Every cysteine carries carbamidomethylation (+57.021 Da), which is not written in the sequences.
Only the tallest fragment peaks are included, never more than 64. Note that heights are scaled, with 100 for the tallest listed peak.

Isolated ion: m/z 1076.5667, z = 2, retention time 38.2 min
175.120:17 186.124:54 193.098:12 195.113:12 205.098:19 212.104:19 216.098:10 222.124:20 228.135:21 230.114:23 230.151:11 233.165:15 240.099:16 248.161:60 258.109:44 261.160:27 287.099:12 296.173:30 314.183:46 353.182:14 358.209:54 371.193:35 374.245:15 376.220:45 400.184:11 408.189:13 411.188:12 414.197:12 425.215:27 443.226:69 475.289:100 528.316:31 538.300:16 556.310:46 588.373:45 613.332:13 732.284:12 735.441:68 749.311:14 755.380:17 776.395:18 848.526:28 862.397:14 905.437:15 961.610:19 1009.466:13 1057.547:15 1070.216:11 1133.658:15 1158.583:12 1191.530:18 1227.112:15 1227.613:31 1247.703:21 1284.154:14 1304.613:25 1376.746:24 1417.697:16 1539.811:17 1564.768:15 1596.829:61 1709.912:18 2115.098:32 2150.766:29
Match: GKQEIGYENGDIIFIVQTK
Estimated confidence: high
Mods: none
Molecular formula: C97H154N24O31
Precursor error: -1.1 ppm
Share of listed intensity explained: 78%
Bond coverage: 15 of 18
From protein: DnaJ protein, putative (PF3D7_0629200, C6KTC7)
Position in protein: 267-285
Stretches of unproven order: G1-K2, G10-D11, T18-K19
Interpreted peaks:
186.124 b2+
212.104 internal QT-H2O
228.135 internal VQ
230.114 internal QT
230.151 y2-H2O+
233.165 internal IF-CO
240.099 internal QE-H2O
248.161 y2+
258.109 internal QE
261.160 internal IF
287.099 internal NGD
296.173 b3-H2O+
314.183 b3+
353.182 internal QEI-H2O
358.209 y3-H2O+
371.193 internal QEI
374.245 internal IIF
376.220 y3+
400.184 internal NGDI
425.215 b4-H2O+
443.226 b4+
475.289 y4+
528.316 a5+
538.300 b5-H2O+
556.310 b5+
588.373 y5+
613.332 b6+
735.441 y6+
776.395 b7+
848.526 y7+
905.437 b8+
961.610 y8+
1133.658 y10+
1191.530 b11+
1247.703 y11+
1304.613 b12+
1376.746 y12+
1417.697 b13+
1539.811 y13+
1564.768 b14+
1596.829 y14+
1709.912 y15+

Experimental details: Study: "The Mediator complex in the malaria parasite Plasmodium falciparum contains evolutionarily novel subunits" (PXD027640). Biological source: Plasmodium falciparum 3D7. The sample: strain: 3D7; genotype: PfMed31 HA-tagged; treatment: bait: PfMed31-HA. Proteins were proteolysed with trypsin. Run on Q Exactive.